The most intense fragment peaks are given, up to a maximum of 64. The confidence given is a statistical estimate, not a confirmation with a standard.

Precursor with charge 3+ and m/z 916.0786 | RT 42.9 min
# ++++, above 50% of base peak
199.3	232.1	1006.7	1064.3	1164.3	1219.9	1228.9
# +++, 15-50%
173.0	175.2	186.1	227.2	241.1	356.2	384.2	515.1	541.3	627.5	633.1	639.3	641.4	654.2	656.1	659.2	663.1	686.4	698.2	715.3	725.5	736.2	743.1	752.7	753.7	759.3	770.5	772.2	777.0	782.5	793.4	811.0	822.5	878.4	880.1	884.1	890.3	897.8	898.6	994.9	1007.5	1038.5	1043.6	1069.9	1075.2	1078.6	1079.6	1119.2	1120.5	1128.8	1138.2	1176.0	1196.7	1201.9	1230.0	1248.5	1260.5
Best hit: LIEAEDNM[+15.9949]NC[+57.0215]QMSNITVTYRDGR
Confidence: low
Next best: LIEAEDNMNC[+57.0215]QM[+15.9949]SNITVTYRDGR (very low)
The peaks do not settle the modification site.
Source protein: Small nuclear ribonucleoprotein Sm D3 (Snrpd3, P62320)
Position in protein: 32-54
Organism: Mus musculus
Fragment annotation (top candidate): 199.3 a2; 232.1 y2; 227.2 b2; 1260.5 y21++; 356.2 b3; 1038.5 y17++; 777.0 b13++; 175.2 y1; 641.4 y11++; 890.3 b15++

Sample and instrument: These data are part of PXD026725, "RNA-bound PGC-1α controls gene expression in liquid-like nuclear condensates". The biological source of the sample is Mus musculus. The study asks how the C-terminal domain of the transcriptional coactivator PGC-1α binds RNA and assembles protein complexes in muscle cells. Recombinant His-tagged PGC-1α CTD was used to pull down interacting proteins from C2C12 myotube nuclear extracts, with or without RNase treatment, against no-bait controls; TMT proteomics was also performed. The sample was digested using trypsin. Fragment masses are of low resolution, good to about 0.5 m/z.